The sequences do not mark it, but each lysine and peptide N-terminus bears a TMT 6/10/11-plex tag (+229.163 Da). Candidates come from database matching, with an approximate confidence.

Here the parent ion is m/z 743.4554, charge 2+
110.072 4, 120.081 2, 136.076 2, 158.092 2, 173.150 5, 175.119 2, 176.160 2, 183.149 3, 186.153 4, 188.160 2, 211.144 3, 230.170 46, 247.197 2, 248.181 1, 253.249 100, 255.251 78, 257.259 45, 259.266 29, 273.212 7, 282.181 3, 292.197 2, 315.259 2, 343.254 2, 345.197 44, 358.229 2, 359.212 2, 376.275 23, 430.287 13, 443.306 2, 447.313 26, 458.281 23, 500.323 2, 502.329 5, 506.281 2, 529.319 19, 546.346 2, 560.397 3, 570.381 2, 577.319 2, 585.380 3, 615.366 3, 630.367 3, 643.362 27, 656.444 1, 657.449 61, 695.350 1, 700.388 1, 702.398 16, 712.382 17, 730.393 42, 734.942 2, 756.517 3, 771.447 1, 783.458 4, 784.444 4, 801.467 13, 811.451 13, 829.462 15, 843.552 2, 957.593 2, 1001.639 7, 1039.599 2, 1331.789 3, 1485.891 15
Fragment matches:
376.275  y(1)
447.313  y(2)
560.397  y(3)
657.449  y(4)
756.517  y(5)
843.552  y(6)
957.593  y(7)
345.197  b(1)
458.281  b(2)
529.319  b(3)
643.362  b(4)
730.393  b(5)
829.462  b(6)
1039.599  b(8)
712.382  b(5)-H2O
811.451  b(6)-H2O
430.287  a(2)
615.366  a(4)
702.398  a(5)
801.467  a(6)
734.942  precursor-NH3^2
183.149  int(PI-CO)
211.144  int(PI)
282.181  int(PIA)
230.170  whole tag
Best match: DLANSVPIAK [very high, 99%]
Modifications: only the fixed ones | Formula: C61[13C]8H118N14[15N]2O19 | Monoisotopic mass: 1484.8968 Da | Precursor error: -0.4 ppm | Share of listed intensity explained: 54% | Cleavages seen: 9 of 9 | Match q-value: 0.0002 | Measured neutral mass: 1484.896 Da

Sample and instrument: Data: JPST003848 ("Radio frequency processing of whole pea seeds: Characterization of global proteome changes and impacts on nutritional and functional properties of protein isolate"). Organism: Lathyrus oleraceus subsp. oleraceus. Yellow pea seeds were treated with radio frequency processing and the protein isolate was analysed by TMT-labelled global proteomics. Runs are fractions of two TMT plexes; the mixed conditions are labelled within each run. Sample conditions: material: seed protein isolate. Protease for the digest: trypsin. Which instrument? Q Exactive.